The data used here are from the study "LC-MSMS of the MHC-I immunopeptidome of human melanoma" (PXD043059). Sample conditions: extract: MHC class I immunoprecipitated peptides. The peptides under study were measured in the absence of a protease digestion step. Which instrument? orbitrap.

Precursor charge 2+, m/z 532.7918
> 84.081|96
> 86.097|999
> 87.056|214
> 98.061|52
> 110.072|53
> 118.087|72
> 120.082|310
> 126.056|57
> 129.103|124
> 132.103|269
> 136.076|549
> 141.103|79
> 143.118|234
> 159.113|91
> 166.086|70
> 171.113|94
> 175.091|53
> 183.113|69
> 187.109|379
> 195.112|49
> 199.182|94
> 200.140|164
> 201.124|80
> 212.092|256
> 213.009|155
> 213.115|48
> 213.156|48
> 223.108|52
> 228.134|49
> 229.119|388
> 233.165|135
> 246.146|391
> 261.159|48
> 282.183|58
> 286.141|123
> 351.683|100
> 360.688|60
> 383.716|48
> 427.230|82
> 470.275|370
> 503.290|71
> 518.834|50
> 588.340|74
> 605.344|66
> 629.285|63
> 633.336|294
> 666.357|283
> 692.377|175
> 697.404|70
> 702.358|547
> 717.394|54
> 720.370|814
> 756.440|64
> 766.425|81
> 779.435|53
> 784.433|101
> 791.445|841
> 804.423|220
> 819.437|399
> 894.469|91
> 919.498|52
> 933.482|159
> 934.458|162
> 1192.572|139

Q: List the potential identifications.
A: RLAEYSVNI (99%)

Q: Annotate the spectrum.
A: 86.097 [imm(L/I)], 87.056 [imm(N)], 132.103 [y1], 136.076 [imm(Y)], 159.113 [internal SV-CO], 187.109 [internal SV], 228.134 [y2-H2O], 229.119 [y2-NH3], 246.146 [y2], 351.683 [b6-H2O 2+], 360.688 [b6 2+], 470.275 [b4], 605.344 [a5], 633.336 [b5], 692.377 [a6], 702.358 [b6-H2O], 720.370 [b6], 791.445 [a7], 819.437 [b7], 933.482 [b8]

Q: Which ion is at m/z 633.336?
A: Assignment for m/z 633.336: b5, i.e. the first 5 residues (RLAEY), charge 1+.

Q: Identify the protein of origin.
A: Protein SERAC1 (SERAC1, Q96JX3), residues 538 to 546.

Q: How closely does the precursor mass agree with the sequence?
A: Using the theoretical m/z of 532.7904, one obtains an error of +2.7 ppm.